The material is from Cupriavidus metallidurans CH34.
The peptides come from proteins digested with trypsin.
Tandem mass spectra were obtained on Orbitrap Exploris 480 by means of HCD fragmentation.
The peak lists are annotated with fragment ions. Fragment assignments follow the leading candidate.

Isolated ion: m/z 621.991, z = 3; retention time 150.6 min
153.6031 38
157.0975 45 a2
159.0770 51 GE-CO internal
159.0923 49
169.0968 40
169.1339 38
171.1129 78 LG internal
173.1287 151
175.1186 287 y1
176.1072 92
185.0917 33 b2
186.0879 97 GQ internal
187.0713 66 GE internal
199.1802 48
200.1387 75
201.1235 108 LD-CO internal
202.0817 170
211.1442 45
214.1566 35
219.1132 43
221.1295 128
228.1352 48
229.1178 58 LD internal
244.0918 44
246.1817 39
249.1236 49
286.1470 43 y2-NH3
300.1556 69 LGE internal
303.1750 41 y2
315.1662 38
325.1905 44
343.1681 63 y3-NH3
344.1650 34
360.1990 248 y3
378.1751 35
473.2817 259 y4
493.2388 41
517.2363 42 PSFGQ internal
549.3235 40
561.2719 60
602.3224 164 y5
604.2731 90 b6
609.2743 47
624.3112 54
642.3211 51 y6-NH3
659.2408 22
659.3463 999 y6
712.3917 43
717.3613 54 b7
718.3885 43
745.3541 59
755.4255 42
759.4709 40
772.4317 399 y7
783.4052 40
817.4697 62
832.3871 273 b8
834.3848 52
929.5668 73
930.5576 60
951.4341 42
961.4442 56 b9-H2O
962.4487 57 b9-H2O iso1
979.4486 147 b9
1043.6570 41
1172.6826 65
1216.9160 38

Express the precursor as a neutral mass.
1862.951 Da, the result of (m/z minus 1.00728) times 3.

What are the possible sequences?
SPSFGQLDFLLGEIGQR
Probability: 0.99

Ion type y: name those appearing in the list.
y1, y2, y3, y4, y5, y6 and y7.

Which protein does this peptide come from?
Malonyl-[acyl-carrier protein] O-methyltransferase (bioC, Q1LRT1), residues 15 to 31.